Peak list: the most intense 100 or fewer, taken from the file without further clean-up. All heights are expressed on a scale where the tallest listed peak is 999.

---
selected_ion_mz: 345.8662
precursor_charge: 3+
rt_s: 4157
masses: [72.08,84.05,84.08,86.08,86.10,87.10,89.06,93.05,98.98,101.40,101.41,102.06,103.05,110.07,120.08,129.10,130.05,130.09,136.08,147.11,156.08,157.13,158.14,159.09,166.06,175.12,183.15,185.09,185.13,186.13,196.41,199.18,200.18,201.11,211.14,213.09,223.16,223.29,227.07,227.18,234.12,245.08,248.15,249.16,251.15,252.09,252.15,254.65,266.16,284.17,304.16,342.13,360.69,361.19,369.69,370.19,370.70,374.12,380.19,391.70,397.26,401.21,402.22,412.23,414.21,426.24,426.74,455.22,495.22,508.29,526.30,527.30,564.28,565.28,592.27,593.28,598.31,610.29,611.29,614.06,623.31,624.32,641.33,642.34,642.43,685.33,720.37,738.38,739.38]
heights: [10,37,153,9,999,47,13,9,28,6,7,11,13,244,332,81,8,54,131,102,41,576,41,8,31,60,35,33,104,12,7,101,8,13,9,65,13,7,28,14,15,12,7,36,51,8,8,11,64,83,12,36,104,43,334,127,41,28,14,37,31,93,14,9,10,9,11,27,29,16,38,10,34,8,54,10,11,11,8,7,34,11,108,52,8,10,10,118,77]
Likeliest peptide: ALLPDELHK
Conf.: 99%
Alternatives: none close
Modified residues: none
Calculated monoisotopic mass: 1034.5760 Da
Share of listed intensity explained: 78%
Backbone bonds with an ion: 7 of 8
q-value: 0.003
Source protein: Ketol-acid reductoisomerase (NADP(+)) (ilvC, O25097)
Location: 80-88
Organism: Helicobacter pylori
Order not fixed by the main ion series: A1-L2
Interpreted peaks: imm. E-H2O = 84.05 | imm. K-NH3 = 84.08 | imm. L/I = 86.10 | imm. L/I isotope = 87.10 | imm. E = 102.06 | imm. H = 110.07 | y1-H2O = 129.10 | y1-NH3 = 130.09 | y1 = 147.11 | a2 = 157.13 | a2 isotope = 158.14 | int(LP-CO) = 183.15 | int(PD-CO) = 185.09 | b2 = 185.13 | b2 isotope = 186.13 | int(LL-CO) = 199.18 | int(LL-CO) isotope = 200.18 | int(LP) = 211.14 | int(PD) = 213.09 | int(LH-CO) = 223.16 | int(DE-H2O) = 227.07 | int(LL) = 227.18 | int(DE) = 245.08 | int(LH) = 251.15 | int(LH) isotope = 252.15 | y4-H2O++ = 254.65 | y2-H2O = 266.16 | y2 = 284.17 | int(PDE) = 342.13 | y6-H2O++ = 360.69 | y6-H2O++ isotope = 361.19 | y6++ = 369.69 | y6++ isotope = 370.19 | y6++ 2nd isotope = 370.70 | int(ELH) = 380.19 | y3 = 397.26 | y7++ = 426.24 | int(LPDE) = 455.22 | int(DELH) = 495.22 | y4-H2O = 508.29 | y4 = 526.30 | int(PDELH) = 592.27 | int(PDELH) isotope = 593.28 | y5-H2O = 623.31 | y5-H2O isotope = 624.32 | y5 = 641.33 | y6-H2O = 720.37 | y6 = 738.38 | y6 isotope = 739.38

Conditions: Experimental condition: organism: Helicobacter pylori. Proteolysis: trypsin.